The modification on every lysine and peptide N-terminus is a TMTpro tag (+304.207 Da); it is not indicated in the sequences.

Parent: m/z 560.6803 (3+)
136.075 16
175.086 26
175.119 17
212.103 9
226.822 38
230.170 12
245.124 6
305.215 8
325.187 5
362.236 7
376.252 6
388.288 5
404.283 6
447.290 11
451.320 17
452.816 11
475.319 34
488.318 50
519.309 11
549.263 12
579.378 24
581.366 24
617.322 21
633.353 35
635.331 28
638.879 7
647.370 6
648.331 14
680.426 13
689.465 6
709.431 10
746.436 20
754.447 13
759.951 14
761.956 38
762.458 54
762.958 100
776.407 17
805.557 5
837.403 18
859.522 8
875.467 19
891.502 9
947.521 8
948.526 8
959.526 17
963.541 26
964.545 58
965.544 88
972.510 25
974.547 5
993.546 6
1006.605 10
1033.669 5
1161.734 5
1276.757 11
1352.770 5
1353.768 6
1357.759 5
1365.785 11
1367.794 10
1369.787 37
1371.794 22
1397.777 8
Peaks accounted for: 175.119 y1, 805.557 y4, 452.816 y5++, 1033.669 y6, 1161.734 y8, 581.366 y8++, 1276.757 y9, 638.879 y9++, 404.283 b1, 519.309 b2, 647.370 b4, 776.407 b5, 974.547 b7, 689.465 y3-NH3, 305.215 cleaved tag
Candidate peptides: {"VDGAEVVVKR": "strong"}
Matched intensity: 12%; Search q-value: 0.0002; Measured neutral mass: 1679.019 Da; Order not shown by the fragments: G3-A4, V8-K9
Likely interfering peptide: AAADLISR/2 at m/z 560.84, with 447.290 b2, 488.318 y4, 633.353 b4, 746.436 b5, 859.522 b6

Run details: Protease used: trypsin. The spectra were recorded on Orbitrap Fusion Lumos.